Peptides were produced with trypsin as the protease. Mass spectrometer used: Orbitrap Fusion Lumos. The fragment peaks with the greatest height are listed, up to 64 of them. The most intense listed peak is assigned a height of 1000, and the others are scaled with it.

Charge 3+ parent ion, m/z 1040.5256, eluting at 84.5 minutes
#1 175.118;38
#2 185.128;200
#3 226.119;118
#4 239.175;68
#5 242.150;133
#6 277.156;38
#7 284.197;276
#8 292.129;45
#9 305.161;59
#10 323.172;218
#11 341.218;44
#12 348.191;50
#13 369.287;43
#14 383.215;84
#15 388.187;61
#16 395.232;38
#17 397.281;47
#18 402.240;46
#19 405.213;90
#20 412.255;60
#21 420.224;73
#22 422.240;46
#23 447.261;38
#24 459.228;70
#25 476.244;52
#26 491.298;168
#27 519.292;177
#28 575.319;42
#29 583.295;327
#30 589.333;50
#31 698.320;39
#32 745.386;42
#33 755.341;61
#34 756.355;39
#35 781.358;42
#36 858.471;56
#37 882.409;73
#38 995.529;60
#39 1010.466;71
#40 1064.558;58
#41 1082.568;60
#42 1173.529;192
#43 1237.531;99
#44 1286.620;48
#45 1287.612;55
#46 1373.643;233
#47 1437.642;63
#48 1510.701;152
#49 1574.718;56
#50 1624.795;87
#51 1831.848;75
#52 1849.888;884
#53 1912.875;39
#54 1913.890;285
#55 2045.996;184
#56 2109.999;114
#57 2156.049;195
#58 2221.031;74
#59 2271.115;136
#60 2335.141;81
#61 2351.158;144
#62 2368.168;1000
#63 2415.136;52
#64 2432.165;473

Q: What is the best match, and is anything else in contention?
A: LAVIQYPPQPVPELHSIYQTM[Oxidation]DAEHAR (99%)

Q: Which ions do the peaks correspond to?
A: 175.118: y1, 185.128: b2, 284.197: b3, 323.172: internal PPQ, 341.218: internal VIQ, 369.287: a4, 383.215: y3, 397.281: b4, 405.213: internal IQY, 412.255: internal AVIQ, 420.224: internal PPQP, 422.240: internal PQPV, 519.292: internal PPQPV, 583.295: y5, 698.320: y6, 781.358: y7-CH4SO, 882.409: y8-CH4SO, 1010.466: y9-CH4SO, 1173.529: y10-CH4SO, 1237.531: y10, 1286.620: y11-CH4SO, 1373.643: y12-CH4SO, 1437.642: y12, 1510.701: y13-CH4SO, 1849.888: y16-CH4SO, 1913.890: y16, 2045.996: y18-CH4SO, 2109.999: y18, 2221.031: y19-NH3, 2271.115: y20-CH4SO, 2368.168: y21-CH4SO, 2415.136: y21-NH3, 2432.165: y21

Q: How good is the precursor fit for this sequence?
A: The calculated m/z comes out at 1040.5255, for an error of +0.1 ppm.

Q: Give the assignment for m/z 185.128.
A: m/z 185.128 corresponds to b2, i.e. the first 2 residues (LA), charge 1+.